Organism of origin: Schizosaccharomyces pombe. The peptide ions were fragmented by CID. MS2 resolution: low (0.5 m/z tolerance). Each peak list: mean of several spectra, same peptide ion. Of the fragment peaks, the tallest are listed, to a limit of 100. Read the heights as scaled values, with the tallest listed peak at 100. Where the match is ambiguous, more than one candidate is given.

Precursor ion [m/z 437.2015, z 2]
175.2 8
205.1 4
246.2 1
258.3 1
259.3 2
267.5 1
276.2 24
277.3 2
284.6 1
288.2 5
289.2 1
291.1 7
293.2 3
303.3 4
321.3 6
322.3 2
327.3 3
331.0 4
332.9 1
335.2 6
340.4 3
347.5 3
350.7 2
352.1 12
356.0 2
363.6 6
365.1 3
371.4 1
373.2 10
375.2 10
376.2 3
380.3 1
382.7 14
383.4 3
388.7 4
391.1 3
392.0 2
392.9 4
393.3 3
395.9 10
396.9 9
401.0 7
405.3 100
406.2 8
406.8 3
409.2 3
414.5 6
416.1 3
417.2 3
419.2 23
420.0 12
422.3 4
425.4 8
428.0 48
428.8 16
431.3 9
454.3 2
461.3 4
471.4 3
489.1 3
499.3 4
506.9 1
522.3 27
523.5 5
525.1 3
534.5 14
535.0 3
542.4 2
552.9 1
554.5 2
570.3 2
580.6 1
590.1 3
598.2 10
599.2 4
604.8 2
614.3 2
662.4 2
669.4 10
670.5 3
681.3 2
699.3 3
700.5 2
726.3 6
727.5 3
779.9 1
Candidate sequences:
1. M[+15.9949]GM[+15.9949]FVTR (almost certain, 99%)
Modifications: oxidation on M1 and oxidation on M3 | Elemental formula: C36H60N10O11S2 | Protein: Intermembrane lipid transfer protein vps1302 (vps1302, O42926) | Protein positions: 1500-1506 | Taxon: Schizosaccharomyces pombe
Matched peaks:
m/z 175.2: y1
m/z 205.1: b2
m/z 276.2: y2
m/z 352.1: b3
m/z 375.2: y3
m/z 376.2: y3 isotope
m/z 428.0: prec-H2O^2+
m/z 499.3: b4
m/z 522.3: y4
m/z 598.2: b5
m/z 599.2: b5 isotope
m/z 669.4: y5
m/z 670.5: y5 isotope
m/z 681.3: b6-H2O
m/z 699.3: b6
m/z 726.3: y6